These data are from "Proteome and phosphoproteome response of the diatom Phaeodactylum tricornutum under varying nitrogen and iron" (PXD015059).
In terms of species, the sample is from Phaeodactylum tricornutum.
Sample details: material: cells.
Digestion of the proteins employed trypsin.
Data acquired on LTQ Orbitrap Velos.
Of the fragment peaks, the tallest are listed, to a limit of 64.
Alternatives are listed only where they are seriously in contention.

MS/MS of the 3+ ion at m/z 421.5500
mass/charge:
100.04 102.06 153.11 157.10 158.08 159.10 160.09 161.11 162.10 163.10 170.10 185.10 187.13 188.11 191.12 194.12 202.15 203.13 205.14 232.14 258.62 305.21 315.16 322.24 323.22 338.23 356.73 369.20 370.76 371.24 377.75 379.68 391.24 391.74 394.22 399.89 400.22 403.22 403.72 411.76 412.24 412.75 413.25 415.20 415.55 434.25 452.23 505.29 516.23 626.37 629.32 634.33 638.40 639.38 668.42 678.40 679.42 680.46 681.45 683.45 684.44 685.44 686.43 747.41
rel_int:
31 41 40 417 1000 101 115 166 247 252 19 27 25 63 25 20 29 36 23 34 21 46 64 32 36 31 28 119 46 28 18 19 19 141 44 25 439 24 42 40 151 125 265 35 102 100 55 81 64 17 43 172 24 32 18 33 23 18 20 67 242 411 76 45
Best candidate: [iTRAQ8plex]-EAELM[Oxidation]HGR
Confidence in the match: 90%
Alternative assignments: none
Modified residues: an iTRAQ 8-plex tag on the N-terminus and oxidation on M5; Chemical formula: C45[13C]7H87N16[15N]O17S; Intensity explained: 24%; Backbone bonds with an ion: 6 of 7; From protein: Chlorophyll a-b binding protein, chloroplastic (PTTT1_LOCUS50880, A0A8J9TFJ8); Position in protein: 58-65; Protein's organism: Phaeodactylum tricornutum; Order taken from the database: G7-R8
Peaks accounted for: {"232.14": "y2", "369.20": "y3", "185.10": "y3(2+)", "516.23": "y4", "258.62": "y4(2+)", "629.32": "y5", "315.16": "y5(2+)", "379.68": "y6(2+)", "415.20": "y7(2+)", "434.25": "b1", "505.29": "b2", "634.33": "b3", "747.41": "b4", "452.23": "y4-64", "400.22": "precursor-64(3+)", "415.55": "precursor-18(3+)", "102.06": "immonium E", "305.21": "whole tag"}